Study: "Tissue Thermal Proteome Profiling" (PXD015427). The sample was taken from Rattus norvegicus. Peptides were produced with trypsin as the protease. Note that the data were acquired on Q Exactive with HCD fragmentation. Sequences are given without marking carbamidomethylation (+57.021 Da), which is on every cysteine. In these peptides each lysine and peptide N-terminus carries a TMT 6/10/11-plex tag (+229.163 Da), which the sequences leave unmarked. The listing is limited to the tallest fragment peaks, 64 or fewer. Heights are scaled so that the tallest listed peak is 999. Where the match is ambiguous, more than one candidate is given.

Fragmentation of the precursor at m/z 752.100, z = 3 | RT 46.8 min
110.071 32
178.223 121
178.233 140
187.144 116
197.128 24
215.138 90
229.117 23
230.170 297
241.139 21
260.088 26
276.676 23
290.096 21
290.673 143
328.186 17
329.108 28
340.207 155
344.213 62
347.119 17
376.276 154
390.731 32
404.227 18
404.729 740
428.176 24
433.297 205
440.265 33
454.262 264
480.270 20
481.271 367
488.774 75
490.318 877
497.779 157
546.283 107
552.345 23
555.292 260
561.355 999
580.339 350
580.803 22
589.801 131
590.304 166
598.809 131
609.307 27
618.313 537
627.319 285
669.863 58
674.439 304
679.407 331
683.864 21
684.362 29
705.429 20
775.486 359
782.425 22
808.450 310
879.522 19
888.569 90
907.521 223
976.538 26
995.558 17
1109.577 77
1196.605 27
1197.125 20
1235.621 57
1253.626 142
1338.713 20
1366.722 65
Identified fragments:
imm(H): 110.071
int(IT-CO): 187.144
int(IT-H2O): 197.128
int(IT): 215.138
int(VE): 229.117
intact tag: 230.170
b2(2+): 241.139
int(DSG): 260.088
int(SDS): 290.096
b3(2+): 290.673
int(VVE): 328.186
b4(2+): 340.207
b1: 344.213
int(SDSG): 347.119
y1: 376.276
b5(2+): 404.729
y2: 433.297
b6(2+): 454.262
b2: 481.271
b7-H2O(2+): 488.774
y3: 490.318
b7(2+): 497.779
b8-H2O(2+): 546.283
a3: 552.345
b8(2+): 555.292
y4: 561.355
b3: 580.339
b9-H2O(2+): 589.801
b9-H2O(2+) isotope: 590.304
b9(2+): 598.809
b10-H2O(2+): 618.313
b10(2+): 627.319
y5: 674.439
b4: 679.407
b11(2+): 683.864
b11(2+) isotope: 684.362
y6: 775.486
b5: 808.450
a6: 879.522
y7: 888.569
b6: 907.521
b7-H2O: 976.538
b8: 1109.577
b9: 1196.605
b10-H2O: 1235.621
b10: 1253.626
a11: 1338.713
b11: 1366.722
First choice: NHVVEVSDSGLITIAGGK 99%
Protein match: Glycerol-3-phosphate dehydrogenase, mitochondrial (Gpd2, P35571)
Location: 419-436
Protein's organism: Rattus norvegicus
Precursor neutral mass: 2253.278 Da